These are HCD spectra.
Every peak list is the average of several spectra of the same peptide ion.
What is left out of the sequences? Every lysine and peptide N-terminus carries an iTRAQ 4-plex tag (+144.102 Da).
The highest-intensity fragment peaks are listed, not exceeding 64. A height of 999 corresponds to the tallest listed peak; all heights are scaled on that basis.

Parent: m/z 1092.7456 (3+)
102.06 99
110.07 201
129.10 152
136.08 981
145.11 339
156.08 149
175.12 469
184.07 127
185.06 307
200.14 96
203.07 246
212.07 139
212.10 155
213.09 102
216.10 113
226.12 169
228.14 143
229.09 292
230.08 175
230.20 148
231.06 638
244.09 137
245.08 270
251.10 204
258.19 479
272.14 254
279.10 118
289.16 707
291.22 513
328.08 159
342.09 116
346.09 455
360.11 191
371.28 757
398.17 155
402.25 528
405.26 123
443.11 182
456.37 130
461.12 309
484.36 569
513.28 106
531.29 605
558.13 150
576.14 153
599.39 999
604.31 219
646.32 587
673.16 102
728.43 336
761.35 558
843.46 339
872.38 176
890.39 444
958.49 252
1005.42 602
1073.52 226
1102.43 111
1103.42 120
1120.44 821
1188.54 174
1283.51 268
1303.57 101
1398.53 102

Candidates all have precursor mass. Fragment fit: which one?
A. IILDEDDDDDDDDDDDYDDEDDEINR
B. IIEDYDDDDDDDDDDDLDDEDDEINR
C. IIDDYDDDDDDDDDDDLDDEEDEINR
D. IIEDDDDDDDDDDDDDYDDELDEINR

Option: A; peptide: IILDEDDDDDDDDDDDYDDEDDEINR.

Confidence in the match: high
Peak annotations:
  102.06 imm E
  136.08 imm Y
  145.11 intact tag
  175.12 y1+
  200.14 IN-CO internal
  203.07 DD-CO internal
  228.14 IN internal
  230.20 a1+
  231.06 DD internal
  245.08 DE internal
  251.10 DY-CO internal
  258.19 b1+
  272.14 y2-NH3+
  279.10 DY internal
  289.16 y2+
  342.09 DED-H2O internal
  346.09 DDD internal
  360.11 DED internal
  371.28 b2+
  402.25 y3+
  456.37 a3+
  461.12 DDDD internal
  484.36 b3+
  513.28 y4-H2O+
  531.29 y4+
  599.39 b4+
  646.32 y5+
  728.43 b5+
  761.35 y6+
  843.46 b6+
  872.38 y7-H2O+
  890.39 y7+
  958.49 b7+
  1005.42 y8+
  1073.52 b8+
  1102.43 y9-H2O+
  1103.42 y9-NH3+
  1120.44 y9+
  1188.54 b9+
  1283.51 y10+
  1303.57 b10+
  1398.53 y11+